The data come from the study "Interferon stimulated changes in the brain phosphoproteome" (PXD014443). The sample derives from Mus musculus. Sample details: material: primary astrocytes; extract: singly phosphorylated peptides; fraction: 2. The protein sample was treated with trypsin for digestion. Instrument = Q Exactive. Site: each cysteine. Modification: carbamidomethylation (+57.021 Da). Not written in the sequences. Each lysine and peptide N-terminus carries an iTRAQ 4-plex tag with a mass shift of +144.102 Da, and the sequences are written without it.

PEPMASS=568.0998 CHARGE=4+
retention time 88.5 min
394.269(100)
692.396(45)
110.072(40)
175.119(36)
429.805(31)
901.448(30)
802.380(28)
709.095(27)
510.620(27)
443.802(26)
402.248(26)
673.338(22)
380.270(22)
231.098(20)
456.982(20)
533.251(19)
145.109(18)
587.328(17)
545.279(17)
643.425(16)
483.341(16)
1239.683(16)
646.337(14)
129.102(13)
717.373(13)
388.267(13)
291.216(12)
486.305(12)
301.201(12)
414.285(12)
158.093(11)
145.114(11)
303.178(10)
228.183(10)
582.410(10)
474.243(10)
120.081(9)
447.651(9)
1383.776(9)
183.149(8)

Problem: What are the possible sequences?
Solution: GTVIKVPLKVEQANNAR
Certainty: confident

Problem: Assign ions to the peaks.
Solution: y1 175.119, y4 474.243, y5 545.279, y6 673.338, y7 802.380, y8 901.448, y9(2+) 587.328, y11 1383.776, y11(2+) 692.396, b2 303.178, b3 402.248, b5(2+) 394.269, b6(2+) 443.802, b9(3+) 456.982, y1-NH3 158.093, internal-PLK 483.341, internal-IKVP 582.410, intact tag 145.109

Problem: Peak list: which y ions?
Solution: y1, y4, y5, y6, y7, y8, y9 and y11.

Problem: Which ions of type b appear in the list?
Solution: b2, b3, b5, b6 and b9.

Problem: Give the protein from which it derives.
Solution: Unconventional myosin-VI (Myo6, Q64331), residues 404 to 420.

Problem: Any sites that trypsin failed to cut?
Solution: The sequence shows 2: after K5 and K9.